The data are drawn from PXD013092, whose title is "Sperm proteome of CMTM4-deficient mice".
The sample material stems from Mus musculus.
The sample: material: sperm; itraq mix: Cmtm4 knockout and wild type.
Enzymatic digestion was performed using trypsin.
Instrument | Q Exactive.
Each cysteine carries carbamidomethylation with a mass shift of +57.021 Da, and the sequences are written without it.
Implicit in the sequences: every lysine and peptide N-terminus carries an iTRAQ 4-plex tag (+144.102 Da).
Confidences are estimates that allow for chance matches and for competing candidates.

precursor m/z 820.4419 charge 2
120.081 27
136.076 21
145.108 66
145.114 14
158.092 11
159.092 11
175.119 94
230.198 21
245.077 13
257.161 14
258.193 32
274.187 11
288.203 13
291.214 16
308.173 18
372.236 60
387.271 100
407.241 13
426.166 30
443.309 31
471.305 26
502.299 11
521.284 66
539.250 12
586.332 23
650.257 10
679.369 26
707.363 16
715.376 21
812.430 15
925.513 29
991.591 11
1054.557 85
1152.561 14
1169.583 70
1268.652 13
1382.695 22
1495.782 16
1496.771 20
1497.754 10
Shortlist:
* INVN[Deamidated]EIFYDLVR | 99%
PTMs: deamidation on N4
Elemental formula: C73[13C]3H118N17[15N]O22
Monoisotopic mass: 1638.8739 Da
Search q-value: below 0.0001
Measured neutral mass: 1638.869 Da
Labelled peaks: y1 +R (175.119); y2 +V (274.187); y3 +L (387.271); y4 +D (502.299); y6 +FY (812.430); y7 +I (925.513); y8 +E (1054.557); y9 +N[Deamidated] (1169.583); y10 +V (1268.652); y11 +N (1382.695); b1 +I (258.193); b2 +N (372.236); b3 +V (471.305); b4 +N[Deamidated] (586.332); b5 +E (715.376); y1-NH3 (158.092); y2-NH3 (257.161); y9-NH3 (1152.561); a1 (230.198); a3 (443.309); internal N[Deamidated]E (245.077); internal FYD (426.166); internal IFYD (539.250); imm(F) (120.081); imm(Y) (136.076); cleaved tag (145.108)